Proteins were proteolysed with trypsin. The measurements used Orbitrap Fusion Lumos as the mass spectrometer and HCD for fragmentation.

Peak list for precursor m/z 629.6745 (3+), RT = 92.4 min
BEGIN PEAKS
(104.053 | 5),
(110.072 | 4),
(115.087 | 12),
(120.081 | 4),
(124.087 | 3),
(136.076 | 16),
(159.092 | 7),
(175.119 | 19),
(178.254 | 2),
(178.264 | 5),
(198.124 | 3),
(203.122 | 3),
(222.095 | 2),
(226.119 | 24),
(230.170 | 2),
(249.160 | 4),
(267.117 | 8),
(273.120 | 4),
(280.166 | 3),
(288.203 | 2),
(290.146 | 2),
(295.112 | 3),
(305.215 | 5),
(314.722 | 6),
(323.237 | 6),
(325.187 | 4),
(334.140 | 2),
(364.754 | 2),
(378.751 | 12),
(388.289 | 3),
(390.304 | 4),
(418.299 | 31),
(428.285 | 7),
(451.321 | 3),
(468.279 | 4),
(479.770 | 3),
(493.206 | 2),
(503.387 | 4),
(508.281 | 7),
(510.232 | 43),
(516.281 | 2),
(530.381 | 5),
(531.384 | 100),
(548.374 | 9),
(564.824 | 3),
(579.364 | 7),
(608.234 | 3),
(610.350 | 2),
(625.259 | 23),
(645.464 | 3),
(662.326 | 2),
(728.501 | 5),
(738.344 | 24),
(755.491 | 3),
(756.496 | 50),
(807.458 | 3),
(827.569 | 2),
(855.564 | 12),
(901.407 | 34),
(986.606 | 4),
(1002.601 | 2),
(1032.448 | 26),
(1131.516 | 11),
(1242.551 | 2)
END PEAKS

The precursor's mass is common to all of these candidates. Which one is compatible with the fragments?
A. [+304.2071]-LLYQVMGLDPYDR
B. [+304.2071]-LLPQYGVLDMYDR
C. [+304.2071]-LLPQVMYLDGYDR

C.

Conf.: 99%
Marked peaks: 175.119 -> y1 +R | 290.146 -> y2 +D | 510.232 -> y4 +GY | 625.259 -> y5 +D | 738.344 -> y6 +L | 901.407 -> y7 +Y | 1032.448 -> y8 +M | 1131.516 -> y9 +V | 418.299 -> b1 +[+304.2071]-L | 531.384 -> b2 +L | 756.496 -> b4 +PQ | 855.564 -> b5 +V | 986.606 -> b6 +M | 273.120 -> y2-NH3 | 493.206 -> y4-NH3 | 608.234 -> y5-NH3 | 1242.551 -> y10-NH3 | 390.304 -> a1 | 503.387 -> a2 | 728.501 -> a4 | 827.569 -> a5 | 198.124 -> int PQ-CO | 226.119 -> int PQ | 267.117 -> int MY-CO | 295.112 -> int MY | 325.187 -> int PQV | 104.053 -> Imm-M | 136.076 -> Imm-Y | 305.215 -> cleaved tag